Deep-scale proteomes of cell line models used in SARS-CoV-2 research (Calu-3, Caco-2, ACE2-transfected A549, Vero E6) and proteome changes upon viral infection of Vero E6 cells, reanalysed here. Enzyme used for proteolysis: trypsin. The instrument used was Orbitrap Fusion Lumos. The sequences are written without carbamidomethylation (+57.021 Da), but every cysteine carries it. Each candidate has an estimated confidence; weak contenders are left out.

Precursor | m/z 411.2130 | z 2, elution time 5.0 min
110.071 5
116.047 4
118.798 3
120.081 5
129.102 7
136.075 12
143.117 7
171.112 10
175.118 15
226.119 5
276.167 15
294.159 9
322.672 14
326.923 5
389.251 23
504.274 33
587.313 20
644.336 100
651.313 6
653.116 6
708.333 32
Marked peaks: 143.12 is a2, 171.11 is b2, 175.12 is y1, 276.17 is y2, 389.25 is y3, 504.27 is y4, 587.31 is y5-CH4SO, 644.34 is y6-CH4SO, 651.31 is y5, 708.33 is y6
Interpretation: LGM(ox)DLTR, probability 99%
Calculated monoisotopic mass: 820.4113 Da; Error: +0.2 ppm; Matched intensity: 78%; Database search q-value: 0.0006; Measured neutral mass: 820.411 Da; Order taken from the database: none